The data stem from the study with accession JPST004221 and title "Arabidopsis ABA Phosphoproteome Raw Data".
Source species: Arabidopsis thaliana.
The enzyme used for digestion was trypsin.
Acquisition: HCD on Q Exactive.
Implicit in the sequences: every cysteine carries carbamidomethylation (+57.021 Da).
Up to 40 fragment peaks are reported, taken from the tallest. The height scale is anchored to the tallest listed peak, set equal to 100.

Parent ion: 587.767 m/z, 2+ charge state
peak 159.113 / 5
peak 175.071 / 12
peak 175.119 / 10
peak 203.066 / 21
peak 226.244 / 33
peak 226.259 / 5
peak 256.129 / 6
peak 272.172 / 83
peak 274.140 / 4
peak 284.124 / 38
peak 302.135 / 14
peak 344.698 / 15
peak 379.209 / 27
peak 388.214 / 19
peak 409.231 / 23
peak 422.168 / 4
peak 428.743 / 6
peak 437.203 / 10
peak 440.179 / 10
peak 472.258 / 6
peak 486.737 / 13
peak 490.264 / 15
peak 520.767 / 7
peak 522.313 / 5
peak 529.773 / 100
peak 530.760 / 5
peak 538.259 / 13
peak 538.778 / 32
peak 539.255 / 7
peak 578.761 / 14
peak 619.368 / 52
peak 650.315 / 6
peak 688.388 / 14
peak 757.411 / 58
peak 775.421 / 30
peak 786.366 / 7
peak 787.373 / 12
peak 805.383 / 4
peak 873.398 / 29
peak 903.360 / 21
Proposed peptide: DSVSS(ph)PLHPR - 0.99
Modifications: phosphorylation on S5; Formula: C46H76N15O19P; Matched intensity: 59%; Order not fixed by the main ion series: D1-S2
What each peak is:
m/z 272.17: y2
m/z 619.37: y5
m/z 284.12: b3-H2O
m/z 538.78: parent-H3PO4^2+
m/z 775.42: y7-H3PO4
m/z 873.40: y7
m/z 409.23: y3
m/z 203.07: b2
m/z 903.36: b8
m/z 388.21: y7-H3PO4^2+
m/z 344.70: y6-H3PO4^2+
m/z 688.39: y6-H3PO4
m/z 578.76: parent-H2O^2+
m/z 302.14: b3
m/z 486.74: y8^2+
m/z 175.07: a2
m/z 175.12: y1
m/z 437.20: y7^2+
m/z 786.37: y6
m/z 522.31: y4
m/z 805.38: b8-H3PO4
m/z 274.14: a3